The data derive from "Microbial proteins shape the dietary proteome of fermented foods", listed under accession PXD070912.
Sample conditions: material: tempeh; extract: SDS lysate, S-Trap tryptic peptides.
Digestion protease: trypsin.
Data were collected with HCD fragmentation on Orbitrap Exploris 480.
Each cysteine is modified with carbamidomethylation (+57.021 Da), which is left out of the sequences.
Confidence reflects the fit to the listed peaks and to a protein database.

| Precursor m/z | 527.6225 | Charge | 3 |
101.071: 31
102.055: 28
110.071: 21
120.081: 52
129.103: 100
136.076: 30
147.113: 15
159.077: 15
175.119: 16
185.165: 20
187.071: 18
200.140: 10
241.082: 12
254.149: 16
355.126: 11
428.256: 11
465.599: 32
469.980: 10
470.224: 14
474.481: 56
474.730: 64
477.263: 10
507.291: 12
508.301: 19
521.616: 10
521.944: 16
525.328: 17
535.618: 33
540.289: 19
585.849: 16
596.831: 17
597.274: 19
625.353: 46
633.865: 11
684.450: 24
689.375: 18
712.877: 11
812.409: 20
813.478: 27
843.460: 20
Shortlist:
1. GEQPRPFPFPRPR (99%)
Molecular formula: C73H109N23O17
Theoretical neutral mass: 1579.8372 Da
Matched intensity: 38%
Bond coverage: 6 of 12
Precursor neutral mass: 1579.846 Da
Annotation: 101.071 -> imm. Q; 102.055 -> imm. E; 120.081 -> imm. F; 159.077 -> a2; 175.119 -> y1; 187.071 -> b2; 465.599 -> y11^3; 507.291 -> y8^2; 508.301 -> y4-17; 521.616 -> parent-18^3; 521.944 -> parent-17^3; 525.328 -> y4; 625.353 -> y10-17^2; 633.865 -> y10^2; 689.375 -> y11-17^2; 812.409 -> b7